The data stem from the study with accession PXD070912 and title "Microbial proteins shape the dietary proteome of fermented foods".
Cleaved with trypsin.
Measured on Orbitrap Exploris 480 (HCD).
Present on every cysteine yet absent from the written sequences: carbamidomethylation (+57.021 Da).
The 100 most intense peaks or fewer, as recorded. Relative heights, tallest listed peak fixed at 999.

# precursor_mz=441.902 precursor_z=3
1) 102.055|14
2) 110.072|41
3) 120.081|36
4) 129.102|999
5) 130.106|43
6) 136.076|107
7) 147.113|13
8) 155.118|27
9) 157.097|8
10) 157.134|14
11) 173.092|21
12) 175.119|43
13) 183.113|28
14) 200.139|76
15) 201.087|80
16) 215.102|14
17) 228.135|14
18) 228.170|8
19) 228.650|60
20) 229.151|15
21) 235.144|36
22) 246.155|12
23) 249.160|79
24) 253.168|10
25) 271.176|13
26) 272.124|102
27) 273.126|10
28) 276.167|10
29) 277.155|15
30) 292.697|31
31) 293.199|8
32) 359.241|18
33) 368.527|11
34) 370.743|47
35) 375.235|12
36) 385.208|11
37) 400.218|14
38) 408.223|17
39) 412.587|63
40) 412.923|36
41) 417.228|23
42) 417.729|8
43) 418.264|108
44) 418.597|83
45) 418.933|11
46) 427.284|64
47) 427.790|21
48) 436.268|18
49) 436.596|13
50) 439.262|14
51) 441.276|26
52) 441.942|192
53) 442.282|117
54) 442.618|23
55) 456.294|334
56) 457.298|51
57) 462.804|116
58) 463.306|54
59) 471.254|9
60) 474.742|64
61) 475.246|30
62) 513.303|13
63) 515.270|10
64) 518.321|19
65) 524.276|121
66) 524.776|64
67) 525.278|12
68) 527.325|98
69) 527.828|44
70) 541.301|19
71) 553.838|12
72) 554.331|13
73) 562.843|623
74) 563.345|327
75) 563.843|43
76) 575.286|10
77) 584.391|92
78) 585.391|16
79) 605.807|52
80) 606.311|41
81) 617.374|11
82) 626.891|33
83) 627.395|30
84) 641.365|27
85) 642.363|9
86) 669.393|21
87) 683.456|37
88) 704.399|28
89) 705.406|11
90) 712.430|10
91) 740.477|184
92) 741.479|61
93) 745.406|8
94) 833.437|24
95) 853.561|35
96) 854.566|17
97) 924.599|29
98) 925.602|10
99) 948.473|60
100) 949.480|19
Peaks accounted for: 175.119 -> y1 +R | 276.167 -> y2 +T | 375.235 -> y3 +V | 617.374 -> y5 +NK | 704.399 -> y6 +S | 417.228 -> y7++ +E | 948.473 -> y8 +D | 474.742 -> y8++ | 524.276 -> y9++ +V | 605.807 -> y10++ +Y | 277.155 -> b2 +LY | 408.223 -> y7-H2O++ | 515.270 -> y9-H2O++ | 249.160 -> a2 | 102.055 -> immonium E | 136.076 -> immonium Y | 417.729 -> y7++ isotope | 475.246 -> y8++ isotope | 524.776 -> y9++ isotope | 525.278 -> y9++ 2nd isotope | 606.311 -> y10++ isotope | 705.406 -> y6 isotope | 949.480 -> y8 isotope
Putative IDs: {"LYVDESNKVTR": "almost certain"}
PTMs: none
Matched intensity: 14%
Bonds covered: 9 of 10
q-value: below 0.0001
Neutral mass: 1322.684 Da
Order not fixed by the main ion series: N7-K8